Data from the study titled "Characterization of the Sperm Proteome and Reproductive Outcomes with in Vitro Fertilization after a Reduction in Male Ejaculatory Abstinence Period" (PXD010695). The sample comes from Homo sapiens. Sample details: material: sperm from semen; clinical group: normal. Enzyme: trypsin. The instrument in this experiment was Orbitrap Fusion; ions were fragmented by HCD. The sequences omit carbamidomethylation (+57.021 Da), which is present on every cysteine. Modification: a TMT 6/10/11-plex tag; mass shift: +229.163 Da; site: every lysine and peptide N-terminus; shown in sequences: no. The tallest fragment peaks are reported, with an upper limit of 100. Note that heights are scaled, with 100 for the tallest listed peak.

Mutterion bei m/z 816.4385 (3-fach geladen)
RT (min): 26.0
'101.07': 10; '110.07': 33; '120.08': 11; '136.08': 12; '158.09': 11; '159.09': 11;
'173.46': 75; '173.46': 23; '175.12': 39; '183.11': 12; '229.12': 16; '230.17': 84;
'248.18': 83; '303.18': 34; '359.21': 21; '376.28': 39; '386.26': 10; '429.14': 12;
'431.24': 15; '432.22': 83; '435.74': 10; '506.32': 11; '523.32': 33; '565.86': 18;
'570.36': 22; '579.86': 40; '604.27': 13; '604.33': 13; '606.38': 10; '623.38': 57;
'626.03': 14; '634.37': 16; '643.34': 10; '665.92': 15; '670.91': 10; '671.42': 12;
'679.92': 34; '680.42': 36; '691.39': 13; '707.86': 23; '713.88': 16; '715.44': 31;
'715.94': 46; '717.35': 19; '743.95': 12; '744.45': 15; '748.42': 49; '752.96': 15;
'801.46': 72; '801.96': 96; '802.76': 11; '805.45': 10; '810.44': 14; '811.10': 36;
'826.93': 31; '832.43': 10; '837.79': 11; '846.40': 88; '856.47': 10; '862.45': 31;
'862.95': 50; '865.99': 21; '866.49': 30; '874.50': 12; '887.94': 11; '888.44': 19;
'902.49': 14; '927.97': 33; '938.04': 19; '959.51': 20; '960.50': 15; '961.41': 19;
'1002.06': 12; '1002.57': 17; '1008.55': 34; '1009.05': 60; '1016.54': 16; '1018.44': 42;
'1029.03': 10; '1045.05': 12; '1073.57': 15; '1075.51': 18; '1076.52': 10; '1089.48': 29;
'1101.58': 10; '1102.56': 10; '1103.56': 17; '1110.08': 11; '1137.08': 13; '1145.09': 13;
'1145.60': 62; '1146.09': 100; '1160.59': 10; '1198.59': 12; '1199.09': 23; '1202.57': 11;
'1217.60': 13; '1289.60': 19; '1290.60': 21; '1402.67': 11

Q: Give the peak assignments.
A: {"b11++ iso1": 801.96, "y8+": 846.40, "tag ion": 230.17, "y4+": 432.22, "b11++": 801.46, "b15++ iso1": 1009.05, "b7++": 623.38, "b9++ iso1": 715.94, "y10+": 1018.44, "b6++": 579.86, "y1+": 175.12, "b8++ iso1": 680.42, "b8++": 679.92, "y3+": 303.18, "b15++": 1008.55, "b5++": 523.32, "b9++": 715.44, "b12++ iso1": 866.49, "y11+": 1089.48, "b1+": 359.21, "y13+ iso1": 1290.60, "b12++": 865.99, "y7+": 717.35, "y13+": 1289.60, "y9+": 961.41, "b10++ iso1": 744.45, "p-H2O+++": 810.44, "y6+": 604.27, "b10++": 743.95, "b8-H2O++ iso1": 671.42, "y18++": 1045.05, "y1-NH3+": 158.09, "y14+": 1402.67, "y12+": 1202.57, "b8-H2O++": 670.91, "b17++": 1101.58}

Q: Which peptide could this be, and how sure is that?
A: ESLKELSLAGN(deam)ELGDEGAR
Confidence: 99%

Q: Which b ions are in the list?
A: b1, b5, b6, b7, b8, b9, b10, b11, b12, b15 and b17.

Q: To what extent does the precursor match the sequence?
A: That is an error of -0.8 ppm, since the calculated m/z is 816.4392.

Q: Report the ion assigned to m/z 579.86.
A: Identity of m/z 579.86: b6++ - the first 6 residues (ESLKEL), charge 2+.

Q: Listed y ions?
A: y1, y3, y4, y6, y7, y8, y9, y10, y11, y12, y13, y14 and y18.